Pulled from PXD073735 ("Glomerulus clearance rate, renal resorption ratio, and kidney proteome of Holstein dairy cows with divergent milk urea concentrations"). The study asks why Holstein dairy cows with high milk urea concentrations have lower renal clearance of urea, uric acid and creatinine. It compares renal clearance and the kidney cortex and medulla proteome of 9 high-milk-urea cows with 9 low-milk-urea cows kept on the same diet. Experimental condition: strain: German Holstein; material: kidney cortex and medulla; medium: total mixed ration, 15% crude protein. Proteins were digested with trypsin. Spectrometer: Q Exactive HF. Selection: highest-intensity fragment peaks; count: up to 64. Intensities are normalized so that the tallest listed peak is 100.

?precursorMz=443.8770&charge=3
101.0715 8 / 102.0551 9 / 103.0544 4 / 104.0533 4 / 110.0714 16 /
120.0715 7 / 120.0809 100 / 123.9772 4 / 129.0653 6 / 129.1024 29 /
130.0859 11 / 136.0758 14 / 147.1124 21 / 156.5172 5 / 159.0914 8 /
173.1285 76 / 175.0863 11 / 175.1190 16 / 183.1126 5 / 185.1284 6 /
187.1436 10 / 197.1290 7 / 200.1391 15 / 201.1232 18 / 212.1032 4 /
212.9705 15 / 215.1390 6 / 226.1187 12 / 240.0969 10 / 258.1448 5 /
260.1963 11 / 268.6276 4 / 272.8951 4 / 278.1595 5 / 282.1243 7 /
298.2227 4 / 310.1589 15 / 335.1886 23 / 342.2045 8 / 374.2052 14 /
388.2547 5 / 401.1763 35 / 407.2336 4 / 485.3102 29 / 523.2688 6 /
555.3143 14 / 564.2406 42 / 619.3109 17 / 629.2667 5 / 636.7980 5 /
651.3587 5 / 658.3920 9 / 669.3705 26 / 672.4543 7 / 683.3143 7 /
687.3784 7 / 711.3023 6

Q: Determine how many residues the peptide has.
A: Number of residues: 10.

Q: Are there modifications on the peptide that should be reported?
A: Yes; oxidation on M9.

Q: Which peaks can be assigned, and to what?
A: 147.1124 y1 +K; 407.2336 y3 +LM(ox); 619.3109 y5 +PD; 310.1589 y5^2+; 401.1763 b3 +RED; 564.2406 b4 +Y; 711.3023 b5 +F; 129.1024 y1-H2O; 130.0859 y1-NH3; 555.3143 y5-CH4SO; 278.1595 y5-CH4SO^2+; 683.3143 a5; 102.0551 E immonium; 104.0533 M immonium; 120.0809 F immonium; 136.0758 Y immonium

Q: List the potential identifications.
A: REDYFPDLM(ox)K
Assignment confidence: fairly high